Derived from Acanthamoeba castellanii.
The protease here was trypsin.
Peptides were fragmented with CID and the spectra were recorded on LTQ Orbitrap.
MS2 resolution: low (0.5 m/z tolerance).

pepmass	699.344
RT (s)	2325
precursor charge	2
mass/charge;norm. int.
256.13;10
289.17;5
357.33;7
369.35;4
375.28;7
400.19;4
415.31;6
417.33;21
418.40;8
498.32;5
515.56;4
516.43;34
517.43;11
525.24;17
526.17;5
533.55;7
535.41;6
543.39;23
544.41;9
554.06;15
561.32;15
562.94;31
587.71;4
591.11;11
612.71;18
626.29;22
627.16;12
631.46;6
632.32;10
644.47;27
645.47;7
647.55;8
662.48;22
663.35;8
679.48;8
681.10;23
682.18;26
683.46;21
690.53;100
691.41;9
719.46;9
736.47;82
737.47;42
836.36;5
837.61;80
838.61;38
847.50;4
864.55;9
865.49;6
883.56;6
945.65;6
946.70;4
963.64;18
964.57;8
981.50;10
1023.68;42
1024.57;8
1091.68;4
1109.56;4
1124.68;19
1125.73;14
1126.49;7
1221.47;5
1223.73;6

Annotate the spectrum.
289.17: y2; 417.33: y3; 516.43: y4; 679.48: y5; 736.47: y6; 837.61: y7; 1023.68: y8; 1124.68: y9; 562.94: y9 2+; 612.71: y10 2+; 375.28: b4; 561.32: b5; 662.48: b6; 719.46: b7; 981.50: b9; 1109.56: b10; 498.32: y4-H2O; 554.06: y9-H2O 2+; 256.13: b3-H2O; 357.33: b4-H2O; 543.39: b5-H2O; 644.47: b6-H2O; 864.55: b8-H2O; 963.64: b9-H2O; 1091.68: b10-H2O; 690.53: precursor-H2O 2+; 418.40: y3 13C; 517.43: y4 13C; 544.41: b5-H2O 13C; 645.47: b6-H2O 13C; 663.35: b6 13C; 737.47: y6 13C; 838.61: y7 13C; 1024.57: y8 13C; 1125.73: y9 13C

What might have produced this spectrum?
SSVTWTGYVQNR
Confidence in the match: 99%
Alternatives: none found

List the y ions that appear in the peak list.
y2, y3, y4, y5, y6, y7, y8, y9 and y10.